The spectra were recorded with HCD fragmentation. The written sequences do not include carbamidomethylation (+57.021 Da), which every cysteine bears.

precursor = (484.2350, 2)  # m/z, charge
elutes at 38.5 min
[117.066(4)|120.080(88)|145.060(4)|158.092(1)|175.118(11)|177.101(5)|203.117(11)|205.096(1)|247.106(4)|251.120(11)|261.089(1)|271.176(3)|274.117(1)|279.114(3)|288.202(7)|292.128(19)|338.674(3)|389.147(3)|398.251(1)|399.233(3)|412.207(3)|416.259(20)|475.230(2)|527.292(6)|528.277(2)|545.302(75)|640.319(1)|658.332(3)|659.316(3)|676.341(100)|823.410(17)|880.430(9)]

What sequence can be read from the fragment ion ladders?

Converting the precursor at m/z 484.2350 (2+) to neutral mass gives 966.455 Da.

y ions in order from the C-terminus, measured from water plus a proton (19.018):
y1 175.118: +156.100 = R
y2 288.202: +113.084 = L/I
y3 416.259: +128.057 = Q
y4 545.302: +129.043 = E
y5 676.341: +131.039 = M
y6 823.410: +147.069 = F
y7 880.430: +57.020 = G
From: last y ion; to: whole peptide (MH+); difference: 87.03 = S

We read the b series from the N-terminus, starting from a proton (1.007):
b2 145.060: +144.053 = possibly G + S
b3 292.128: +147.068 = F

Matched peptide: SGFMEQLR. Calculated mass: 966.459 Da. The steps do not tell L from I, so the letters chosen there are not shown by the ladders.

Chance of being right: 99%
Annotated peaks:
175.12	y1 +R
288.20	y2 +L
416.26	y3 +Q
545.30	y4 +E
676.34	y5 +M
338.67	y5^2+
823.41	y6 +F
412.21	y6^2+
880.43	y7 +G
145.06	b2 +SG
292.13	b3 +F
158.09	y1-NH3
271.18	y2-NH3
398.25	y3-H2O
399.23	y3-NH3
527.29	y4-H2O
528.28	y4-NH3
658.33	y5-H2O
659.32	y5-NH3
274.12	b3-H2O
117.07	a2
475.23	prec-H2O^2+
177.10	internal GF-CO
205.10	internal GF
251.12	internal FM-CO
261.09	internal ME
279.11	internal FM
389.15	internal MEQ
120.08	imm F